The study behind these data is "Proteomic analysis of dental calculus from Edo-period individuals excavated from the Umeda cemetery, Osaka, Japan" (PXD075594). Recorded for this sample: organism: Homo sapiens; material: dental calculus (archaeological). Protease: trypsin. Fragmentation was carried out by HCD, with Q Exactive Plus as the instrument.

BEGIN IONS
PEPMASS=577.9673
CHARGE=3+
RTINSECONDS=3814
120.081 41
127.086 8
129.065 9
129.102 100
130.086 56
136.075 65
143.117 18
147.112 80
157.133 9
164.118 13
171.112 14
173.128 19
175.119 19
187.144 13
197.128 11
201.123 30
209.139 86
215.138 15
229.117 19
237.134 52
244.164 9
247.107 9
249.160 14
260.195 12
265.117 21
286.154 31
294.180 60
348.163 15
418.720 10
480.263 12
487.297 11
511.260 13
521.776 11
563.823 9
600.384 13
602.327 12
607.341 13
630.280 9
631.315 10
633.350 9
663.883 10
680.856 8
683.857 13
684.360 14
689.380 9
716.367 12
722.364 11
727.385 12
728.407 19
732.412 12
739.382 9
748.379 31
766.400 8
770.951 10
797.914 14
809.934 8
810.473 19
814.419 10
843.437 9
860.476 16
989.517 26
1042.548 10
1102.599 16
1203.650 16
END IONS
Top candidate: HVEYTLEQVRGC(+57.02)LK
Confidence: 0.99
Formula: C75H122N22O23S | Monoisotopic mass: 1730.8774 Da | Mass error: +1.5 ppm | Matched intensity: 61% | Stretches of unproven order: R10-C12
Fragment annotation:
129.10,y1-H2O
130.09,y1-NH3
136.08,Y immonium
147.11,y1
187.14,internal TL-CO
197.13,internal TL-H2O
201.12,internal VE-CO
209.14,a2
215.14,internal TL
229.12,internal VE
237.13,b2
247.11,internal YT-H2O
260.20,y2
265.12,internal YT
348.16,b3-H2O
602.33,y10++
630.28,b5
633.35,y5
683.86,y11++
684.36,y11++ M+1
732.41,y6
739.38,y12-H2O++
748.38,y12++
797.91,y13++
843.44,y7-NH3
860.48,y7
989.52,y8
1102.60,y9
1203.65,y10